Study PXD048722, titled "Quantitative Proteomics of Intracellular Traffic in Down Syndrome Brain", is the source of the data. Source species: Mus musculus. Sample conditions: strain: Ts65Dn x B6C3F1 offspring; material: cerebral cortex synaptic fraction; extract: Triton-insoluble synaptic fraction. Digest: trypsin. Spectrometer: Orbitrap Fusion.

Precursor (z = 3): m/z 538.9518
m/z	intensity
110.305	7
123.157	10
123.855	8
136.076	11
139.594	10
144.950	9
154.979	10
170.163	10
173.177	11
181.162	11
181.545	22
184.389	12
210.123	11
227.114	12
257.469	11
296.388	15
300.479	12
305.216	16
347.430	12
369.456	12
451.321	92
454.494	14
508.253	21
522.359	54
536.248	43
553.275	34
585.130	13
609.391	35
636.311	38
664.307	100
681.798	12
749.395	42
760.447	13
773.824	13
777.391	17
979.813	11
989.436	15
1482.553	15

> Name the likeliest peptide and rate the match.
SREYQLNDSAK[TMTpro] (almost certain)

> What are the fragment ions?
m/z 451.321: y1
m/z 522.359: y2
m/z 609.391: y3
m/z 536.248: b4
m/z 664.307: b5
m/z 777.391: b6
m/z 227.114: b2-NH3
m/z 989.436: b8-NH3
m/z 508.253: a4
m/z 636.311: a5
m/z 749.395: a6
m/z 136.076: Imm-Y
m/z 305.216: cleaved tag

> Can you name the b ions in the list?
b4, b5 and b6.

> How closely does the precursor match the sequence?
By calculation the m/z is 538.9517, which means an error of +0.1 ppm.